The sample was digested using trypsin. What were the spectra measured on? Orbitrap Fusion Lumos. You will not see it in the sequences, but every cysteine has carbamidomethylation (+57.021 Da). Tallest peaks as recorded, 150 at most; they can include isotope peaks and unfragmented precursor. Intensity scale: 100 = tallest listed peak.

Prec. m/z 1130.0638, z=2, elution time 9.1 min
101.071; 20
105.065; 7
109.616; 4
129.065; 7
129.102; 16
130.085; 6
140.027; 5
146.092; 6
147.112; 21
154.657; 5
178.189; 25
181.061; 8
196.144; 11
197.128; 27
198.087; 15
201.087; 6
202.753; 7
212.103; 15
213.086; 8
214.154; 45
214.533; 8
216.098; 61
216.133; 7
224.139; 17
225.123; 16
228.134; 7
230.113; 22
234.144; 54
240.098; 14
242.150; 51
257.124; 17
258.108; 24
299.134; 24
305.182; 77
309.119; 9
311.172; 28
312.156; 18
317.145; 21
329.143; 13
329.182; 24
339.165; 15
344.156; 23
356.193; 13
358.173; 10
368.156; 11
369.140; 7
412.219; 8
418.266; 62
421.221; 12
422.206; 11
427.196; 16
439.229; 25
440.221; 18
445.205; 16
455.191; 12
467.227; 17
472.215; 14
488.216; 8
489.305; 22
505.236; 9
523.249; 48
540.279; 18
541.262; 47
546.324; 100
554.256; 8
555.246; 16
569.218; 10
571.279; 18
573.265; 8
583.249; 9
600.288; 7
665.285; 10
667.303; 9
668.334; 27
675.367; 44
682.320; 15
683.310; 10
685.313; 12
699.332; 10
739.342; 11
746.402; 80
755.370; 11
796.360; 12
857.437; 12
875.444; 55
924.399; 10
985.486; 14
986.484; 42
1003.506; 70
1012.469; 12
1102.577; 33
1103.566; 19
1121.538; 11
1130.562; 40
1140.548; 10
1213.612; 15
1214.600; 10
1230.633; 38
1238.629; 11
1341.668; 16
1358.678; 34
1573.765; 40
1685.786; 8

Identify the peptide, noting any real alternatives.
1. QLSQTQSQQQVQEAEGALASK (very strong)

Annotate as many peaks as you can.
546.324 y6, 746.402 y8, 305.182 y3, 1003.506 y10, 418.266 y4, 216.098 int. SQ, 875.444 y9, 234.144 y2, 242.150 b2, 541.262 b5-NH3, 214.154 a2, 675.367 y7, 986.484 y10-NH3, 1573.765 y15, 1230.633 y12, 1358.678 y13, 1102.577 y11, 311.172 b3-H2O, 668.334 b6-H2O, 439.229 b4-H2O, 258.108 int. QE, 329.182 b3, 299.134 int. SQT-H2O, 344.156 int. QSQ, 489.305 y5, 230.113 int. QT, 317.145 int. SQT, 147.112 y1, 101.071 a1, 312.156 b3-NH3, 540.279 b5-H2O, 257.124 int. QQ, 224.139 b2-H2O, 445.205 int. SQTQ, 1341.668 y13-NH3, 129.102 y1-H2O, 225.123 b2-NH3, 212.103 int. QT-H2O, 1213.612 y12-NH3, 198.087 int. SQ-H2O, 472.215 int. QSQQ, 985.486 y10-H2O, 240.098 int. QE-H2O, 329.143 int. QEA, 356.193 int. QQV, 1012.469 b9-NH3, 857.437 y9-H2O, 755.370 b7-H2O, 358.173 int. QTQ, 216.133 y2-H2O, 228.134 int. QV, 129.065 int. GA, 130.085 y1-NH3, 201.087 int. EA

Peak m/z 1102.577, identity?
m/z 1102.577 represents y11, namely the last 11 residues (VQEAEGALASK), charge 1+.